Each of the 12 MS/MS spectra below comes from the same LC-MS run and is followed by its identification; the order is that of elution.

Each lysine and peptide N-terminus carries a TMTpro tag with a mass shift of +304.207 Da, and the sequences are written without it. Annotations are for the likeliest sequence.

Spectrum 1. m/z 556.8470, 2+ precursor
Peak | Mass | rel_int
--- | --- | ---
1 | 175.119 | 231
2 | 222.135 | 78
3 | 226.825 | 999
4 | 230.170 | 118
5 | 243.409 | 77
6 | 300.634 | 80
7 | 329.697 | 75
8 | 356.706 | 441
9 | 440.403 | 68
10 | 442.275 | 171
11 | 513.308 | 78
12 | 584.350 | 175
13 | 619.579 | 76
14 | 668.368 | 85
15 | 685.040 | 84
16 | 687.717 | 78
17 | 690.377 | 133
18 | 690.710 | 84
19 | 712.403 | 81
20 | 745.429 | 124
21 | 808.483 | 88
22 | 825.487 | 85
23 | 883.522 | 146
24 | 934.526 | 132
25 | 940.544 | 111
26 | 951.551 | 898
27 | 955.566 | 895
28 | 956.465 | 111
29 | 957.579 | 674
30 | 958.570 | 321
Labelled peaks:
- y1, 175.119
- b1, 442.275
- b2, 513.308
- b3, 584.350
- b4, 712.403
- b4^2+, 356.706
- b5, 825.487
Candidates:
#1 HAAQLLR, 98%

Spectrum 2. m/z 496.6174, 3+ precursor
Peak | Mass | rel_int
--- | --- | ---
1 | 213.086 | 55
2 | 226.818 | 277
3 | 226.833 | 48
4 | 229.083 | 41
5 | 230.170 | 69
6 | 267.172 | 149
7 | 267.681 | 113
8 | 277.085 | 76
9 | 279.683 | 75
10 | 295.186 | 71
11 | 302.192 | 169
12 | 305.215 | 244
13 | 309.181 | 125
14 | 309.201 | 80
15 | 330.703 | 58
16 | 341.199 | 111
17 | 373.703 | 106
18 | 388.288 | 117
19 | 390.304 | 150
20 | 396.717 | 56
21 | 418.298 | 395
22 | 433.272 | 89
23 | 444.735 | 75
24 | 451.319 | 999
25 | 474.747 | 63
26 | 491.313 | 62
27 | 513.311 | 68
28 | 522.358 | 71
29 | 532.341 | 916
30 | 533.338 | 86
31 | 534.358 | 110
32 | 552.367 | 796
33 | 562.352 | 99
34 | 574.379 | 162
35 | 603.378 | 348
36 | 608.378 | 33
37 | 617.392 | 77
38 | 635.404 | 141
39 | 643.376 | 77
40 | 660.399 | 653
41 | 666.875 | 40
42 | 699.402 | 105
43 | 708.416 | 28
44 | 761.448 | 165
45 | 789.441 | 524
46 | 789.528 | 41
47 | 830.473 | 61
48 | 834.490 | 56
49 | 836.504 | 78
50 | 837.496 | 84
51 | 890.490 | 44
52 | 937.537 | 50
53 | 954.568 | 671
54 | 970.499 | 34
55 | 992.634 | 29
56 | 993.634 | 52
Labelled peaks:
- y1, 451.319
- y2, 552.367
- y3, 699.402
- b1, 418.298
- b2, 532.341
- b3, 603.378
- b4, 660.399
- b5, 789.441
- y2-H2O, 534.358
- y2-H2O^2+, 267.681
- y3-CH4SO, 635.404
- y3-H2O^2+, 341.199
- b4-NH3, 643.376
- a1, 390.304
- a5, 761.448
- int EM[+15.9949], 277.085
- intact tag, 305.215
Candidates:
#1 INAGEM[+15.9949]TK, 99%

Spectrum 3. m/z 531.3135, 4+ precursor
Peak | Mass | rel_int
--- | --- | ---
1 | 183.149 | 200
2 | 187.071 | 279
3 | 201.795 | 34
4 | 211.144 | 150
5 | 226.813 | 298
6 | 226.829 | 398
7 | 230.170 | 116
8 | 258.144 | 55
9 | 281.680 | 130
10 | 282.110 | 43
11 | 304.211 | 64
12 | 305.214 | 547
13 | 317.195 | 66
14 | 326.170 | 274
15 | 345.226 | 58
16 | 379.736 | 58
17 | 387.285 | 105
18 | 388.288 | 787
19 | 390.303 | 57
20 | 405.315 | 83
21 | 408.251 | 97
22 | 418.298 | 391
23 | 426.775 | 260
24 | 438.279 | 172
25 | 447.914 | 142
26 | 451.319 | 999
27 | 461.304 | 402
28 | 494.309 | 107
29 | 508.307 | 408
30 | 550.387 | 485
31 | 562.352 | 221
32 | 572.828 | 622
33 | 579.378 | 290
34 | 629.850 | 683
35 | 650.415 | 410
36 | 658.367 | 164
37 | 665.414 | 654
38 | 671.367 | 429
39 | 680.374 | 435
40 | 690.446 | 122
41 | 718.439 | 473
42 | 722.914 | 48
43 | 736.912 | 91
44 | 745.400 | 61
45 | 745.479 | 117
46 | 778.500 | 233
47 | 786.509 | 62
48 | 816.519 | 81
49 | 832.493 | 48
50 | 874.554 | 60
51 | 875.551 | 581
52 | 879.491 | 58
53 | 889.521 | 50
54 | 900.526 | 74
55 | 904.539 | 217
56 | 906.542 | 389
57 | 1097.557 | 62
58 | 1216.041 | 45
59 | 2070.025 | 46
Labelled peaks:
- y1, 451.319
- y2, 579.378
- y3, 650.415
- b2^2+, 426.775
- b3^2+, 508.307
- b4^2+, 572.828
- b5^2+, 629.850
- b6^2+, 680.374
- b7^2+, 736.912
- y2-NH3, 562.352
- y2-NH3^2+, 281.680
- y3-NH3^2+, 317.195
- b6-H2O^2+, 671.367
- intact tag, 305.214
Candidates:
#1 DKYENTLAQK, 99%

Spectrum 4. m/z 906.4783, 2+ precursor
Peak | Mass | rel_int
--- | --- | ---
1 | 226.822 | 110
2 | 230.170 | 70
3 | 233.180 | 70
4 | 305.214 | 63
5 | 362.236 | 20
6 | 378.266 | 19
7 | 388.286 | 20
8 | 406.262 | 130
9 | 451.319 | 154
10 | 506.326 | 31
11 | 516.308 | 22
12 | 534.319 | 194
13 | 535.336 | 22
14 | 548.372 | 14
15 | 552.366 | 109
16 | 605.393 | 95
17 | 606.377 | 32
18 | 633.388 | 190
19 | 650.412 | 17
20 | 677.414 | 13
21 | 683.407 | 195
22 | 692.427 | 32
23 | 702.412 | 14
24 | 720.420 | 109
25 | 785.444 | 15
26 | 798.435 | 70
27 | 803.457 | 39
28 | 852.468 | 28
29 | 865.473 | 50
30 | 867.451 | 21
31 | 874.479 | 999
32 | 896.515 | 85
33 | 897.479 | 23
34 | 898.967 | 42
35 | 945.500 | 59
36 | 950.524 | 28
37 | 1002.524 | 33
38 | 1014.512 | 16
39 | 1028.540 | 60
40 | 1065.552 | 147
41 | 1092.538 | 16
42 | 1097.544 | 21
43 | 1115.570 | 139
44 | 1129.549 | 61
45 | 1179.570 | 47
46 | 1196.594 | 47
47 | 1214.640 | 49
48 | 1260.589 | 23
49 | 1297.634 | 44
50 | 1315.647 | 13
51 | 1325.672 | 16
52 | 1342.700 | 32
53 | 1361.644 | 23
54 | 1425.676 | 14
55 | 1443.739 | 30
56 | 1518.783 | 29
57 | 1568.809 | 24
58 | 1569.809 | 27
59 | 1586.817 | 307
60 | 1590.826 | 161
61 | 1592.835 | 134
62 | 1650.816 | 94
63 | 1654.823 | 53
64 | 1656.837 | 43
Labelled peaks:
- y1, 451.319
- y2, 552.366
- y3, 683.407
- y4, 798.435
- y5, 945.500
- y6, 1092.538
- y7, 1179.570
- b1, 406.262
- b2, 534.319
- b3, 633.388
- b4, 720.420
- b5, 867.451
- b7, 1129.549
- b8, 1260.589
- b9, 1361.644
- y2-NH3, 535.336
- y6-CH4SO, 1028.540
- y7-CH4SO, 1115.570
- y8-CH4SO, 1214.640
- y9-CH4SO, 1342.700
- b2-H2O, 516.308
- b4-H2O, 702.412
- b5-CH4SO, 803.457
- b6-CH4SO, 950.524
- b7-CH4SO, 1065.552
- b8-CH4SO, 1196.594
- b9-CH4SO, 1297.634
- a1, 378.266
- a2, 506.326
- a3, 605.393
- a4, 692.427
- p-CH4SO^2+, 874.479
- p-H2O^2+, 897.479
- intact tag, 305.214
Candidates:
#1 TQVSM[+15.9949]FDMTK, 99%

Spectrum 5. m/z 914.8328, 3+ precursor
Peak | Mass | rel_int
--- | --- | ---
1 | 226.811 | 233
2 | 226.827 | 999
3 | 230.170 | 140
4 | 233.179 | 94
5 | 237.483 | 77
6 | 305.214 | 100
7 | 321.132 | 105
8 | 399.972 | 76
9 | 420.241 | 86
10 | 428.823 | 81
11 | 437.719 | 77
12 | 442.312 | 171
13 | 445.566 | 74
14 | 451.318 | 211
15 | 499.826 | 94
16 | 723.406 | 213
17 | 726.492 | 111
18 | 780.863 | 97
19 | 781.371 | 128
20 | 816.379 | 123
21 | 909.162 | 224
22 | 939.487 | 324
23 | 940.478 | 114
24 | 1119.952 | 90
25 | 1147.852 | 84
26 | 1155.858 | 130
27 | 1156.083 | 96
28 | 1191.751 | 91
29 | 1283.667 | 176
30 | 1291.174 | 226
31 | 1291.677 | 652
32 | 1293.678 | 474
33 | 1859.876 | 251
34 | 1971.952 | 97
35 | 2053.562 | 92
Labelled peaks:
- y1, 451.318
- y2^2+, 442.312
- y3^2+, 499.826
- b3, 723.406
- b5, 939.487
- b11^2+, 780.863
- b12^2+, 816.379
- b14, 1859.876
- p-NH3^3+, 909.162
- intact tag, 305.214
- b11^2+ iso1, 781.371
Candidates:
#1 RFDTDSGSFENAIDKK, 90%

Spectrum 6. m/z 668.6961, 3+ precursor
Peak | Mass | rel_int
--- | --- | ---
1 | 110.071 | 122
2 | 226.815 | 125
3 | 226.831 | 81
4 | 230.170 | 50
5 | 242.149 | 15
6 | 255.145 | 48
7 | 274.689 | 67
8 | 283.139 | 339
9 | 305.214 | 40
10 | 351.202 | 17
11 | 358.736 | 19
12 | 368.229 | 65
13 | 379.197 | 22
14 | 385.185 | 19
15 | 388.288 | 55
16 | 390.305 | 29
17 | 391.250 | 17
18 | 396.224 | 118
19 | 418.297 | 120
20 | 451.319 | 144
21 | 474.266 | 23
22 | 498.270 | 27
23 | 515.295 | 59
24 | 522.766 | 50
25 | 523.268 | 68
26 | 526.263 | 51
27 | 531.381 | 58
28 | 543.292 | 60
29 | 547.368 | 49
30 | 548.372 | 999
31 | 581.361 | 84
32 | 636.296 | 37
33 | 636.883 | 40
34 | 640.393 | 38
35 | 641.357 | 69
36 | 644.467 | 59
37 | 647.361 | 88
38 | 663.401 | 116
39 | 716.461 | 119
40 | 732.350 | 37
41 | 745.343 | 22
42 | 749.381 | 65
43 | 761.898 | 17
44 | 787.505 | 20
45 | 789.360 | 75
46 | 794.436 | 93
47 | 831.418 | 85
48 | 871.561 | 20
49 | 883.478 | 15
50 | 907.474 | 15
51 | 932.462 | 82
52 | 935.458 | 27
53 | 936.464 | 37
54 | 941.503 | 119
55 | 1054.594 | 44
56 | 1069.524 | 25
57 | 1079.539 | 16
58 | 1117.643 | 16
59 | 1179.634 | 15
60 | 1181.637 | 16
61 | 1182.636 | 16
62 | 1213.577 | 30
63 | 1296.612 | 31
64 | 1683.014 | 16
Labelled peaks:
- y4, 474.266
- y6, 732.350
- y7, 831.418
- y8, 932.462
- y9, 1069.524
- y11, 1213.577
- b1, 418.297
- b2, 531.381
- b3, 644.467
- y9-H2O^2+, 526.263
- y12-CH4SO, 1296.612
- b6-CH4SO, 871.561
- b7-H2O, 1054.594
- a1, 390.305
- p-CH4SO^3+, 647.361
- Imm-H, 110.071
- intact tag, 305.214
Candidates:
#1 IIIM[+15.9949]GSHTVEEGIER, 99%

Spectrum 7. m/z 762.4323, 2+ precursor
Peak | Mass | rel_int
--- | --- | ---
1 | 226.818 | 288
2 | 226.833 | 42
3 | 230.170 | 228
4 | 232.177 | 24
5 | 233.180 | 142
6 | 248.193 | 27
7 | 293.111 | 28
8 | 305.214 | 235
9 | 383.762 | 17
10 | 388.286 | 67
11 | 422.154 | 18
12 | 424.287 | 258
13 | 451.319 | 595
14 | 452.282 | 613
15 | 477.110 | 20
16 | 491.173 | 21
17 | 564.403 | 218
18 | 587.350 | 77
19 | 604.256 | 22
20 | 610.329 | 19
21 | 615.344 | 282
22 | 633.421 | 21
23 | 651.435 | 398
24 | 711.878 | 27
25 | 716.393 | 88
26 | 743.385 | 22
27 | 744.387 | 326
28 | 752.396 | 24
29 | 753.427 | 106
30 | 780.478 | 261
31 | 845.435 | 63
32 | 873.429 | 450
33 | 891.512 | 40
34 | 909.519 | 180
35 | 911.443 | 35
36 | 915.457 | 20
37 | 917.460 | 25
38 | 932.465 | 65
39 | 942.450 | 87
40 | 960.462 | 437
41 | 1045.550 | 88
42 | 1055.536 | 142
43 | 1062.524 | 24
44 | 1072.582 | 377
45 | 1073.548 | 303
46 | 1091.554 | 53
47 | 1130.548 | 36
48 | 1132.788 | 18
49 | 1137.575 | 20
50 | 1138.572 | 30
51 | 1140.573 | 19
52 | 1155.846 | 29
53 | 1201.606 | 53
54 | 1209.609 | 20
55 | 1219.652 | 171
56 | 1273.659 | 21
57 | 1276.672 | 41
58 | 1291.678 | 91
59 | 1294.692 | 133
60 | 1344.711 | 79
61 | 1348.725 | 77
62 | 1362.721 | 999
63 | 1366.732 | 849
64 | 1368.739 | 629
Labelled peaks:
- y1, 451.319
- y2, 564.403
- y3, 651.435
- y4, 780.478
- y5, 909.519
- y6, 1072.582
- b1, 452.282
- b2, 615.344
- b3, 744.387
- b4, 873.429
- b5, 960.462
- b6, 1073.548
- y3-H2O, 633.421
- y5-H2O, 891.512
- b5-H2O, 942.450
- b6-H2O, 1055.536
- a1, 424.287
- a2, 587.350
- a3, 716.393
- a4, 845.435
- a5, 932.465
- a6, 1045.550
- p-H2O^2+, 753.427
- int YE, 293.111
- int YEE, 422.154
- intact tag, 305.214
Candidates:
#1 FYEESLK, 99%

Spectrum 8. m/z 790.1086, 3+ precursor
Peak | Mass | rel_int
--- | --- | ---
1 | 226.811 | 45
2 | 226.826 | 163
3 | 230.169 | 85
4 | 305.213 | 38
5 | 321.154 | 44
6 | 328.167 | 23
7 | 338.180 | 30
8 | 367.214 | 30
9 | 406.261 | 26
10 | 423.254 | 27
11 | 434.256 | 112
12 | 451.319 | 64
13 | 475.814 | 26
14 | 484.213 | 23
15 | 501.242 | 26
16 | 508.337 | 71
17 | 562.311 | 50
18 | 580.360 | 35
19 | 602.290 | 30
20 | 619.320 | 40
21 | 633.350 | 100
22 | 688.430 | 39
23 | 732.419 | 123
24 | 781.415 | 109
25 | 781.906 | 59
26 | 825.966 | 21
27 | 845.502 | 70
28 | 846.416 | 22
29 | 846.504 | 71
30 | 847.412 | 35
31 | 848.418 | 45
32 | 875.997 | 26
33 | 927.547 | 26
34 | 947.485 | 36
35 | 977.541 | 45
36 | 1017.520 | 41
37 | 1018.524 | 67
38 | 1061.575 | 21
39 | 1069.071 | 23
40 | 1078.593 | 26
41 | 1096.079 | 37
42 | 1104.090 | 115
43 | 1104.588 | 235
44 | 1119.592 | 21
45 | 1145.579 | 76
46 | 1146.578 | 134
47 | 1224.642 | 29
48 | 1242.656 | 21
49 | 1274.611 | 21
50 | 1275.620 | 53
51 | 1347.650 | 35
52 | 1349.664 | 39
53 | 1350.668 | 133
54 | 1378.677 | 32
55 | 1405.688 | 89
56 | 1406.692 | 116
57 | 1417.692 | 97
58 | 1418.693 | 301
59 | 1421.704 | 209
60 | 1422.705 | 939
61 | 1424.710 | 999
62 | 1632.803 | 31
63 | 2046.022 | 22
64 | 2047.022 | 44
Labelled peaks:
- y5, 619.320
- y12, 1347.650
- y13, 1418.693
- b3^2+, 475.814
- b10^2+, 825.966
- y5-NH3, 602.290
- intact tag, 305.213
Candidates:
#1 KVNAGNSEELVLMAER, 90%
Likely also present: EQAVLMTYYR, charge 2, m/z 789.42; its peaks: y2 338.180, y3 501.242, b2 562.311, b3 633.350, b4 732.419, b5 845.502, y6 846.416

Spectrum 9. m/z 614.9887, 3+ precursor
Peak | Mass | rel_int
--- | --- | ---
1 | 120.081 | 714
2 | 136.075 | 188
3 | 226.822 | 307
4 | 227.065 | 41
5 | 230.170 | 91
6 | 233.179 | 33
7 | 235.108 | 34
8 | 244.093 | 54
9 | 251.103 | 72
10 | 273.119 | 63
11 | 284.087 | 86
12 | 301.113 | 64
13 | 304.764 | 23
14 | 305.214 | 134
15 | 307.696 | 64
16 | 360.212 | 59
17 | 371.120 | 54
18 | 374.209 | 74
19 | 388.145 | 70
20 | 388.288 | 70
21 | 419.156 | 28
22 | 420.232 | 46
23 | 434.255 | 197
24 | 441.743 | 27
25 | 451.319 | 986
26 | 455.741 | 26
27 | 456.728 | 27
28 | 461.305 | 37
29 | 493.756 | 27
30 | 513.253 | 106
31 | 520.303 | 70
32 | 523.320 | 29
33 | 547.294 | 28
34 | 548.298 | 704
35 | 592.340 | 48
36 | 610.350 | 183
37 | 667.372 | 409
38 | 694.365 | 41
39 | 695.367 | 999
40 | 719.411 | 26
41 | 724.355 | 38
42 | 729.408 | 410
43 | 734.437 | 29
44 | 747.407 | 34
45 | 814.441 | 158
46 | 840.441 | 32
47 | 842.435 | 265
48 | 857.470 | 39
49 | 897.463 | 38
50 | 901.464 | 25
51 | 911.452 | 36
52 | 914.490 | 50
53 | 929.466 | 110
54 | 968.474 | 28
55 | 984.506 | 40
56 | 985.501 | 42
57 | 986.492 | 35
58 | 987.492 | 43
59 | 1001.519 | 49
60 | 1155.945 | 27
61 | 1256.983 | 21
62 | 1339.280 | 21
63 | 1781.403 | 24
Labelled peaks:
- y1, 451.319
- y2^2+, 307.696
- y3, 729.408
- y4, 857.470
- y5, 914.490
- y6, 1001.519
- b1, 434.255
- b2, 548.298
- b3, 695.367
- b4, 842.435
- b5, 929.466
- b6, 986.492
- y4-NH3, 840.441
- y4-H2O^2+, 420.232
- y5-NH3, 897.463
- b5-H2O, 911.452
- b6-H2O, 968.474
- a2, 520.303
- a3, 667.372
- a4, 814.441
- int FS, 235.108
- int QD, 244.093
- int SGQ, 273.119
- int GQD, 301.113
- int SGQD, 388.145
- Imm-F, 120.081
- Imm-Y, 136.075
- intact tag, 305.214
- b6 iso1, 987.492
Candidates:
#1 ENFFSGQDYK, 99%

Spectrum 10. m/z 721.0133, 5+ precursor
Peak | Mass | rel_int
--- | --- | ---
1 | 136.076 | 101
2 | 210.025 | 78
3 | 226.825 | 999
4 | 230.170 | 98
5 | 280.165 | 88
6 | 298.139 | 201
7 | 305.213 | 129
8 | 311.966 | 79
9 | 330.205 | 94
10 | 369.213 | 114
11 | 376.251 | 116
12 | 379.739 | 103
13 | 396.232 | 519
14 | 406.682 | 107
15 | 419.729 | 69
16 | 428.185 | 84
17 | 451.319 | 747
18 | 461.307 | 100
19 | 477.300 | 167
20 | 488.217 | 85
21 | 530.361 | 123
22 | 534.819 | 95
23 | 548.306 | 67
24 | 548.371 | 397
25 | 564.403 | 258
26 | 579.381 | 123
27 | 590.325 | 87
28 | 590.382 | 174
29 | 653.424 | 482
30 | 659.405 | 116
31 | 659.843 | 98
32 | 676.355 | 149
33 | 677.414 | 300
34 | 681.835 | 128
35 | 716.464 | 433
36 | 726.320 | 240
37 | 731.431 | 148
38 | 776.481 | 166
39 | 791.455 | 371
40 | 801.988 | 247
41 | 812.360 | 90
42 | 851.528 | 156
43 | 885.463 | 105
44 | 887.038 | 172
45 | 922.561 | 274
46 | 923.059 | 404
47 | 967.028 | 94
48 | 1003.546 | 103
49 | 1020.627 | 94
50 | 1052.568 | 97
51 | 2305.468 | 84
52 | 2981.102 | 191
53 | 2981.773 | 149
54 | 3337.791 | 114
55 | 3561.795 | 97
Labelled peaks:
- y1, 451.319
- y2, 579.381
- y4, 791.455
- y4^2+, 396.232
- y9^2+, 659.843
- b2, 477.300
- b4, 677.414
- b5, 776.481
- b7^2+, 653.424
- b10^2+, 801.988
- b11^2+, 851.528
- b12^2+, 887.038
- b13^2+, 922.561
- b15^2+, 1020.627
- y6-H2O, 1003.546
- b4-H2O, 659.405
- a3, 548.371
- int PEA, 298.139
- int APVT, 369.213
- int PK, 530.361
- intact tag, 305.213
- b13^2+ iso1, 923.059
Candidates:
#1 TAVTVPKPEAVAAPVTAAPAEETPDQK, 98%

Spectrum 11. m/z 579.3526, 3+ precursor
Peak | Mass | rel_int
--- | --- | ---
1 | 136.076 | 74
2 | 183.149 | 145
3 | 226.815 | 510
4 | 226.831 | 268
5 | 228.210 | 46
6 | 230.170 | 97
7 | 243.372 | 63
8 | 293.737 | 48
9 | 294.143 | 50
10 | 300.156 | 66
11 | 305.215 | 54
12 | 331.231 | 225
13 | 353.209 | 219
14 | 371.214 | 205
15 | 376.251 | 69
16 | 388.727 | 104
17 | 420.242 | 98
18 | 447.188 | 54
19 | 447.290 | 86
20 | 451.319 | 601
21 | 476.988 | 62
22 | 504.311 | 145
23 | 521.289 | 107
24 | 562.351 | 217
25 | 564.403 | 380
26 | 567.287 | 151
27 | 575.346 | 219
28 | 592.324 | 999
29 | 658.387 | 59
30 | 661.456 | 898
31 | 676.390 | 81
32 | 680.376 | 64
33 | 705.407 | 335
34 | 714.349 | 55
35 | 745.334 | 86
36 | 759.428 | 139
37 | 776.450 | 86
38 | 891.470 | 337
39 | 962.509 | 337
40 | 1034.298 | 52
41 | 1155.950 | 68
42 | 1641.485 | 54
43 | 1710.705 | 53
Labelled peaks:
- y1, 451.319
- y2, 564.403
- y3, 661.456
- y3^2+, 331.231
- b1, 420.242
- b2, 521.289
- b3, 592.324
- b4, 705.407
- b5, 776.450
- b6, 891.470
- b7, 962.509
- int IAD, 300.156
- intact tag, 305.215
Candidates:
#1 DTAIADALPLK, 99%

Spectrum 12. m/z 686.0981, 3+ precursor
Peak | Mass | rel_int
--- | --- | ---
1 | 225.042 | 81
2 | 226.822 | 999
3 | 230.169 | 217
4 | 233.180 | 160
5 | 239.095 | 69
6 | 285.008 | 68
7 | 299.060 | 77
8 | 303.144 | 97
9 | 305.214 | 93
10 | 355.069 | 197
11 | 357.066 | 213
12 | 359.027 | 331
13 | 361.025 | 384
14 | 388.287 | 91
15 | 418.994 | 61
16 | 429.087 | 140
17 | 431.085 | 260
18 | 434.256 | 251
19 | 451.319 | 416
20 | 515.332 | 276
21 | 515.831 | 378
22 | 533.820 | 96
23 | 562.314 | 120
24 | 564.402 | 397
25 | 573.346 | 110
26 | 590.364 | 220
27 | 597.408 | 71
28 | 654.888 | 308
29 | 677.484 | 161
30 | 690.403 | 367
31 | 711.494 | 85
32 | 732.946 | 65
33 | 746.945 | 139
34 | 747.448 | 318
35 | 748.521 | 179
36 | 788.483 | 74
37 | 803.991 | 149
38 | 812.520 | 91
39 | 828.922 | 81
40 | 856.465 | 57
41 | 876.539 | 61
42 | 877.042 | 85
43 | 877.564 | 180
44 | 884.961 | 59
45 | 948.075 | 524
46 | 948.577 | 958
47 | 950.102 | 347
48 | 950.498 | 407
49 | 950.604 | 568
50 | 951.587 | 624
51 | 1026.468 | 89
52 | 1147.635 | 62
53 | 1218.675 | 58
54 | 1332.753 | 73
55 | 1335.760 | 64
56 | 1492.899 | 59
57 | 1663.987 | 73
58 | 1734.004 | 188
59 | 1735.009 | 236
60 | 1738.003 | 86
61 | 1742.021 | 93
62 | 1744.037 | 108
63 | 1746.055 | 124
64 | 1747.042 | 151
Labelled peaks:
- y1, 451.319
- y2, 564.402
- y3, 677.484
- y4, 748.521
- y5, 877.564
- b1, 434.256
- b4^2+, 533.820
- b5^2+, 590.364
- b6^2+, 654.888
- b7^2+, 690.403
- b8^2+, 746.945
- intact tag, 305.214
Candidates:
#1 EAEKIEAILK, 99%

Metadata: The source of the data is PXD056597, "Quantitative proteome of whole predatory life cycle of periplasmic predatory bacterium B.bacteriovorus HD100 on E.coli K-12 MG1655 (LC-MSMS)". Sample origin: Bdellovibrio bacteriovorus HD100. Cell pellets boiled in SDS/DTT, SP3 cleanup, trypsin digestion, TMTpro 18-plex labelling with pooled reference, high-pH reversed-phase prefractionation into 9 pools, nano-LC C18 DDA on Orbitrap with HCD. Conditions of this sample: strain: HD100 and K-12 MG1655; material: cell pellet; genotype: wild type; medium: Ca/HEPES buffer. Enzyme used for proteolysis: trypsin. Data acquired on Orbitrap Fusion Lumos.